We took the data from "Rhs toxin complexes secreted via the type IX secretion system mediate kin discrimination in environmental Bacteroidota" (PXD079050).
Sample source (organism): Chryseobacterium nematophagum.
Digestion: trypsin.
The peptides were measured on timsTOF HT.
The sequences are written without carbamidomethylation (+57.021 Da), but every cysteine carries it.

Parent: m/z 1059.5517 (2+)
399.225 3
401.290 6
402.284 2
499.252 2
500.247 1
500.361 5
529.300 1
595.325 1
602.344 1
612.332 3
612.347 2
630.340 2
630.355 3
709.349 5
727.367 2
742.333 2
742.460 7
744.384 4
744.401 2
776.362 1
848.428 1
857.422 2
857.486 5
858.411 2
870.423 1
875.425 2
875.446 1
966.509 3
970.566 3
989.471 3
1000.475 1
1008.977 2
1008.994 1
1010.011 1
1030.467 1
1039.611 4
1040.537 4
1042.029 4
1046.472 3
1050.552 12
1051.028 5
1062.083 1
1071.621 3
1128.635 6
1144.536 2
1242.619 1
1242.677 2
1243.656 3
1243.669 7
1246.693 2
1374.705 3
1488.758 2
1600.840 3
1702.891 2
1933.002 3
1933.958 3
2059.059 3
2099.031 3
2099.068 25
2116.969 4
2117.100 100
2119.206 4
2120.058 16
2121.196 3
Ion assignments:
401.29	y3
499.25	b6-H2O
500.36	y4
612.33	b7-H2O
630.34	b7
727.37	b8-NH3
742.46	y6
744.38	b8
857.42	b9-H2O
857.49	y7
858.41	b9-NH3
875.43	b9
966.51	y18(2+)
970.57	y8
1010.01	y19(2+)
1030.47	b11-NH3
1050.55	p-H2O(2+)
1051.03	p-NH3(2+)
1071.62	y9
1128.64	y10
1243.67	y11
1374.71	y12
1488.76	y13
1702.89	y15
Proposed peptide: VSTGATLNMN(deam)GTLDNQVIIR (98%)
Molecular formula: C88H152N26O32S
Calculated mass: 2117.0787 Da
Bonds covered: 13 of 19
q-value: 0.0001
From protein: Right-handed parallel beta-helix repeat-containing protein (D1632_18045, A0A3M7L648)
Residues: 203-222
Measured neutral mass: 2117.089 Da
Order not shown by the fragments: T3-A5, T6-L7, N15-Q16, I18-R20